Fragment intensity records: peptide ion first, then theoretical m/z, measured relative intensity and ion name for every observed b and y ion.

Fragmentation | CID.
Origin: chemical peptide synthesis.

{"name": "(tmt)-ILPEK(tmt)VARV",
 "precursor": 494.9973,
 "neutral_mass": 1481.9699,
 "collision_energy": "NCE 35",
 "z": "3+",
 "peakList": [[343.254, 222, "b1"], [401.279, 333, "y5++"], [456.338, 999, "b2"], [514.327, 333, "y7++"], [520.349, 666, "b5++"], [569.884, 555, "b6++"], [570.869, 555, "y8++"], [605.402, 777, "b7++"], [682.434, 222, "b4"]]}

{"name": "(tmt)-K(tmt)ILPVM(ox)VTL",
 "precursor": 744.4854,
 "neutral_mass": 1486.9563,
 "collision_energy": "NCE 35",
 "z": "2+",
 "peakList": [[233.150, 10, "y2"], [455.828, 30, "b4++"], [479.253, 20, "y4"], [505.362, 240, "b5++"], [578.880, 949, "b6++"], [587.428, 70, "b1"], [628.414, 999, "b7++"], [675.375, 190, "y6"], [678.938, 879, "b8++"], [700.512, 120, "b2"], [788.459, 40, "y7"], [813.596, 559, "b3"], [901.543, 10, "y8"], [1009.717, 150, "b5"], [1156.753, 70, "b6"], [1255.821, 30, "b7"]]}

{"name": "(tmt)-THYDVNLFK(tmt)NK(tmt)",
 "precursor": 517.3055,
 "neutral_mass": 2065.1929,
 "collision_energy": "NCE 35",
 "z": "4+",
 "peakList": [[234.642, 30, "b2++"], [316.174, 40, "b3++"], [331.218, 10, "b1"], [332.220, 10, "y4+++"], [369.915, 20, "y5+++"], [373.687, 789, "b4++"], [376.276, 40, "y1"], [407.929, 20, "y6+++"], [423.221, 250, "b5++"], [424.292, 430, "y3++"], [440.952, 30, "y7+++"], [468.277, 240, "b2"], [480.243, 330, "b6++"], [490.319, 100, "y2"], [497.826, 999, "y4++"], [526.301, 70, "b9+++"], [533.648, 40, "y9+++"], [536.785, 160, "b7++"], [554.368, 400, "y5++"], [564.315, 20, "b10+++"], [579.335, 20, "y10+++"], [610.319, 40, "b8++"], [611.390, 480, "y6++"], [631.340, 40, "b3"], [660.924, 320, "y7++"], [718.437, 220, "y8++"], [746.367, 60, "b4"], [799.969, 30, "y9++"], [845.435, 30, "b5"], [845.969, 20, "b10++"], [959.478, 10, "b6"]]}

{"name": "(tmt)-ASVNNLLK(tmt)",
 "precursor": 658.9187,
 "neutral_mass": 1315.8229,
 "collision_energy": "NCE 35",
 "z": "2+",
 "peakList": [[301.207, 280, "b1"], [358.747, 30, "y4++"], [376.276, 819, "y1"], [388.239, 340, "b2"], [487.308, 260, "b3"], [489.360, 989, "y2"], [601.351, 240, "b4"], [602.444, 290, "y3"], [715.394, 380, "b5"], [716.487, 330, "y4"], [828.478, 999, "b6"], [830.530, 589, "y5"], [929.598, 240, "y6"], [941.562, 649, "b7"], [1016.630, 569, "y7"]]}

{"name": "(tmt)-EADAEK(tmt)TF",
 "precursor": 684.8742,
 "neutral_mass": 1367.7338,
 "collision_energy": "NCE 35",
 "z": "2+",
 "peakList": [[359.213, 180, "b1"], [430.250, 90, "b2"], [545.277, 999, "b3"], [551.811, 280, "b6++"], [602.335, 390, "b7++"], [616.314, 90, "b4"], [624.392, 290, "y3"], [745.357, 210, "b5"], [753.434, 80, "y4"], [824.472, 949, "y5"], [939.498, 150, "y6"], [1010.536, 250, "y7"]]}

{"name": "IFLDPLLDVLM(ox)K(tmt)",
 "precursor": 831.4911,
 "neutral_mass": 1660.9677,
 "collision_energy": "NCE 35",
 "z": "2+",
 "peakList": [[261.160, 160, "b2"], [374.244, 60, "b3"], [376.276, 509, "y1"], [482.291, 30, "y6++"], [489.271, 380, "b4"], [523.311, 549, "y2"], [538.833, 50, "y7++"], [586.324, 80, "b5"], [587.359, 939, "y8++"], [636.395, 769, "y3"], [644.873, 260, "y9++"], [699.408, 290, "b6"], [701.415, 470, "y10++"], [735.464, 340, "y4"], [774.949, 110, "y11++"], [812.492, 539, "b7"], [850.491, 899, "y5"], [927.519, 180, "b8"], [963.575, 320, "y6"], [1026.587, 430, "b9"], [1076.659, 70, "y7"], [1139.671, 260, "b10"], [1173.711, 999, "y8"], [1286.706, 210, "b11"], [1288.738, 270, "y9"], [1401.823, 60, "y10"]]}

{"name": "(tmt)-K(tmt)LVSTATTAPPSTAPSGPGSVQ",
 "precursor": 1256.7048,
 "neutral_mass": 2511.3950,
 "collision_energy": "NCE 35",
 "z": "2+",
 "peakList": [[487.251, 30, "y5"], [544.273, 30, "y6"], [587.428, 20, "b1"], [631.305, 10, "y7"], [700.512, 20, "b2"], [728.357, 270, "y8"], [799.394, 120, "y9"], [886.613, 20, "b4"], [893.030, 30, "b14++"], [900.442, 20, "y10"], [985.072, 20, "b16++"], [987.474, 50, "y11"], [1013.583, 20, "b17++"], [1058.697, 70, "b6"], [1084.527, 40, "y12"], [1090.620, 10, "b19++"], [1134.136, 60, "b20++"], [1159.745, 80, "b7"], [1181.580, 999, "y13"], [1183.670, 130, "b21++"], [1260.793, 70, "b8"], [1331.830, 939, "b9"], [1353.664, 10, "y15"], [1428.883, 20, "b10"], [1612.967, 30, "b12"], [1713.829, 70, "y19"], [1785.052, 310, "b14"], [1969.137, 20, "b16"]]}